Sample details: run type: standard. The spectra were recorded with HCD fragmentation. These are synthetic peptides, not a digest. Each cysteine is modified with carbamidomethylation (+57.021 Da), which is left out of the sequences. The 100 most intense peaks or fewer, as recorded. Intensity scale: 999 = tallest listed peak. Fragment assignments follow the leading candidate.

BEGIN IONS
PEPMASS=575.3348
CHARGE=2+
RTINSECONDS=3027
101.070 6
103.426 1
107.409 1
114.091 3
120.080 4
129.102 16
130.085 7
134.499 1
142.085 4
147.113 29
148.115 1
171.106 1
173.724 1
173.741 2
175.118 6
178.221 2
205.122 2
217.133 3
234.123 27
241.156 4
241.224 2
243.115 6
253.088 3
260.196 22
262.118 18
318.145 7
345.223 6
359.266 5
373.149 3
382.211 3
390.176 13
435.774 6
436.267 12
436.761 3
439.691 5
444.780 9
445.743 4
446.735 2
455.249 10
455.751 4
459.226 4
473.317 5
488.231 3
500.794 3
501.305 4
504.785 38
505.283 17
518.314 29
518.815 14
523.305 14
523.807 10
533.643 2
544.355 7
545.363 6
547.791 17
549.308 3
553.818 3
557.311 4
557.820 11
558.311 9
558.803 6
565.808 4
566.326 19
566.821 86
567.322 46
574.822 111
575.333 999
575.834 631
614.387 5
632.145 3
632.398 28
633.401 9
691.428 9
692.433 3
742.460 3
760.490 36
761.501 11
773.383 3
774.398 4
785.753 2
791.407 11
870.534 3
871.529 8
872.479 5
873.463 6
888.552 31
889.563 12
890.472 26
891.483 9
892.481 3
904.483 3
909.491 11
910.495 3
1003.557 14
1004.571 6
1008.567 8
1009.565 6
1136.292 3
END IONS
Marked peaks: 101.070 imm. Q | 120.080 imm. F | 129.102 y1-18 | 130.085 y1-17 | 147.113 y1 | 148.115 y1 isotope | 234.123 a2 | 260.196 y2 | 262.118 b2 | 359.266 y3 | 373.149 b3-17 | 390.176 b3 | 435.774 y8-18^2 | 436.267 y8-17^2 | 444.780 y8^2 | 445.743 b8^2 | 518.314 y9^2 | 518.815 y9^2 isotope | 566.326 precursor-18^2 | 566.821 precursor-17^2 | 567.322 precursor-17^2 isotope | 575.333 precursor^2 | 575.834 precursor^2 isotope | 614.387 y6-18 | 632.398 y6 | 633.401 y6 isotope | 760.490 y7 | 761.501 y7 isotope | 791.407 b7 | 870.534 y8-18 | 871.529 y8-17 | 888.552 y8 | 889.563 y8 isotope | 890.472 b8 | 891.483 b8 isotope | 892.481 b8 2nd isotope | 1003.557 b9
Peptide call: NFQKSSVVIK (near certain, 99%)
Mods: none
Calculated monoisotopic mass: 1148.6554 Da
Cleavages seen: 7 of 9
Neutral mass: 1148.655 Da